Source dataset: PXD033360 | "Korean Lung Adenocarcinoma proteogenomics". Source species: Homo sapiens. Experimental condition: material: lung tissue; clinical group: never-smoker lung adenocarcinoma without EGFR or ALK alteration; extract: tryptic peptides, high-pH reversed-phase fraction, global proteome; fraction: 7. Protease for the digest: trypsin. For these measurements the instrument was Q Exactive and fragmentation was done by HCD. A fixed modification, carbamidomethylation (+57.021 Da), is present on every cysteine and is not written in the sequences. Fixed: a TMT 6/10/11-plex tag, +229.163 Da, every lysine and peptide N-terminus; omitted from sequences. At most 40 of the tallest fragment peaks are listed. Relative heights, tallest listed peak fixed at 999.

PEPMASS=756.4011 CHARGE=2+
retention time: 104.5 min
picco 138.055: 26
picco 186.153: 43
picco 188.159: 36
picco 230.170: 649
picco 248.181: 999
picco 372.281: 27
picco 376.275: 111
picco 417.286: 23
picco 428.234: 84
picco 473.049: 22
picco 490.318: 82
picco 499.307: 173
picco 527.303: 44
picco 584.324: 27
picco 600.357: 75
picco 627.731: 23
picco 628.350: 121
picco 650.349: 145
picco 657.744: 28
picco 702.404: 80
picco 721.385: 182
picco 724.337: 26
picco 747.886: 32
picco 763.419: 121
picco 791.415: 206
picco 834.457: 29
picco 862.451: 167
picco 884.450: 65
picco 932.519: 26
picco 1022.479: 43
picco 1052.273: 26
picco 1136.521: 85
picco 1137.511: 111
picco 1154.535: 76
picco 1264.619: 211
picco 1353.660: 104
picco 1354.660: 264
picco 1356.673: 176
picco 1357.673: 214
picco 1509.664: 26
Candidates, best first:
- Q[Ammonia-loss]SVTYACNK - moderate, 75%
Assigned peaks:
230.170  intact tag
376.275  y1
428.234  b2
490.318  y2
499.307  a3
527.303  b3
600.357  a4
628.350  b4
650.349  y3
721.385  y4
747.886  p-NH3(2+)
763.419  a5
791.415  b5
834.457  a6
862.451  b6
884.450  y5
1022.479  b7
1136.521  b8